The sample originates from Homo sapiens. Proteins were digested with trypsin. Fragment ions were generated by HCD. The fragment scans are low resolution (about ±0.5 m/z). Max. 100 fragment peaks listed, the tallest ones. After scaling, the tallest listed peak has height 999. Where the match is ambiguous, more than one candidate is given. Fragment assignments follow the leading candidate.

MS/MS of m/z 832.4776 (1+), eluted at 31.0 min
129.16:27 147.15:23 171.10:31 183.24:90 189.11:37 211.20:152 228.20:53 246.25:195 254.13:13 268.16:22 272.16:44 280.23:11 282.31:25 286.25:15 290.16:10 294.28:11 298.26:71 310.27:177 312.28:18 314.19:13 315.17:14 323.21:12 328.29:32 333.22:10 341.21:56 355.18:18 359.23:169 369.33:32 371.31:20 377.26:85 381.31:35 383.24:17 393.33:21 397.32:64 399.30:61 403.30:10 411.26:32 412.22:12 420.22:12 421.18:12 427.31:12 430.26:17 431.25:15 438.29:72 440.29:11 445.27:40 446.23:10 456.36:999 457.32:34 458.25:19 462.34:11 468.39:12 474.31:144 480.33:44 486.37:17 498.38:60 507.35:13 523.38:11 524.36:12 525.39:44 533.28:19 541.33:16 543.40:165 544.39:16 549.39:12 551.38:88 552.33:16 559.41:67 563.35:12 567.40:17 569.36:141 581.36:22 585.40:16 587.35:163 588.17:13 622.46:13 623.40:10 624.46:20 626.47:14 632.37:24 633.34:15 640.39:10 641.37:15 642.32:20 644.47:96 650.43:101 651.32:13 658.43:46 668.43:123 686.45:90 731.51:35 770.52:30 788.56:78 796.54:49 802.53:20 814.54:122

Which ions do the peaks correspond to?
456.36 = y4, 246.25 = y2, 359.23 = b4-H2O, 543.40 = y5, 587.35 = b6, 474.31 = b5, 569.36 = b6-H2O, 668.43 = b7-H2O, 814.54 = parent-H2O, 644.47 = y6, 686.45 = b7, 377.26 = b4, 457.32 = y4 13C, 544.39 = y5 13C, 588.17 = b6 13C

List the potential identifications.
TSTSPIVK [0.99]

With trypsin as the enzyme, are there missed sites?
Missed sites: 0.

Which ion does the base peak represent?
m/z: 456.36 | Ion: y4 | Description: the last 4 residues (PIVK), charge 1+